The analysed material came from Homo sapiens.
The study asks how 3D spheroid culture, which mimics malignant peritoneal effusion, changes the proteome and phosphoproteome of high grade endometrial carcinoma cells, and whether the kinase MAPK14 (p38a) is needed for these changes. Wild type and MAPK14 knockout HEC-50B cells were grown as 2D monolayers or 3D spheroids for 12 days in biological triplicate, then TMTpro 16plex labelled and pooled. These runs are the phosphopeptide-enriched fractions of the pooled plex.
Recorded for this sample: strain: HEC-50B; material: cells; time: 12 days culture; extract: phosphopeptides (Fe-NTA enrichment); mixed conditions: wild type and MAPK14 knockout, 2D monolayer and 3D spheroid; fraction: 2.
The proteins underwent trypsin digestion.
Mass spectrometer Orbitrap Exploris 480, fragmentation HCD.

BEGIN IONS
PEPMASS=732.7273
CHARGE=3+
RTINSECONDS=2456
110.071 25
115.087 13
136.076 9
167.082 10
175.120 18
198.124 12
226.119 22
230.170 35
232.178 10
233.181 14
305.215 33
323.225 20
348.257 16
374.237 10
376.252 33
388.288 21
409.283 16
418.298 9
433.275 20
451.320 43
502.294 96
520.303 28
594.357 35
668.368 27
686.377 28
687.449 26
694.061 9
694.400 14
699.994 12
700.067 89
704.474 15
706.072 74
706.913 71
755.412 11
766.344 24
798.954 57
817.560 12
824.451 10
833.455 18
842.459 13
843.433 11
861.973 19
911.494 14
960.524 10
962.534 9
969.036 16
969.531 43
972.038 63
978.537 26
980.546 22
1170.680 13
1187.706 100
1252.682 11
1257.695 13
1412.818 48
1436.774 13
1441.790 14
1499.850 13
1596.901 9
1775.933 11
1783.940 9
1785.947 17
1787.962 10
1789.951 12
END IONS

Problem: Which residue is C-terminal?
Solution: That is lysine (K).

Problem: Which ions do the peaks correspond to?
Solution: 451.320 y1 | 704.474 y3 | 817.560 y4 | 409.283 y4++ | 1187.706 y8 | 594.357 y8++ | 1412.818 y10 | 706.913 y10++ | 1499.850 y11 | 1596.901 y12 | 798.954 y12++ | 376.252 b1 | 433.275 b2 | 687.449 y3-NH3 | 1170.680 y8-NH3 | 861.973 y14-H3PO4++ | 502.294 b3-H3PO4 | 686.377 b5-H3PO4 | 766.344 b5-H2O | 911.494 b7-H3PO4 | 348.257 a1 | 700.067 precursor-H3PO4+++ | 198.124 int(PQ-CO) | 226.119 int(PQ) | 305.215 cleaved tag

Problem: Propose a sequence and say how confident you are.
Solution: [TMTpro]-AGS[Phospho]PSPQPSGELPRK[TMTpro] 0.90; or [TMTpro]-AGSPS[Phospho]PQPSGELPRK[TMTpro] 0.05

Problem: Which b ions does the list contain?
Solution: b1 and b2.